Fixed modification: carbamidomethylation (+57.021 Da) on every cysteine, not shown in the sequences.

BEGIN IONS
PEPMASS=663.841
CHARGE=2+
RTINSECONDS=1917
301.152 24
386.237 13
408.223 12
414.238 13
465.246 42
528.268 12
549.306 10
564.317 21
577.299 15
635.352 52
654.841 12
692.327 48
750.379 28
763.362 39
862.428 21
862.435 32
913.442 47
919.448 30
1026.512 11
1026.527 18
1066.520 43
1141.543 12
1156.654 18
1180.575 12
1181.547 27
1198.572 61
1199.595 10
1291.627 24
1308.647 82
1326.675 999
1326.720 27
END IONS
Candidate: KGDIYDAVGFNK (confidence 99%)
Calculated mass: 1325.6616 Da
Explained intensity: 87%
Backbone bonds with an ion: 11 of 11
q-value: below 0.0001
Source protein: Outer membrane protein assembly factor BamA (bamA, A0A3M7TE86)
Taxon: Chryseobacterium nematophagum
Observed mass: 1325.667 Da
Order not shown by the fragments: none
What each peak is:
1326.675: precursor
1198.572: y11
635.352: y6
692.327: b6
913.442: y8
1066.520: b10
465.246: y4
763.362: b7
919.448: b9
750.379: y7
1181.547: y11-NH3
301.152: b3
564.317: y5
862.428: b8
1026.527: y9
577.299: b5
414.238: b4
408.223: y3
1141.543: y10
1180.575: b11
654.841: precursor-H2O++
549.306: a5

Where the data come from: The sample analysed here came from Chryseobacterium nematophagum. The protease used was trypsin. Instrument for these spectra: timsTOF HT.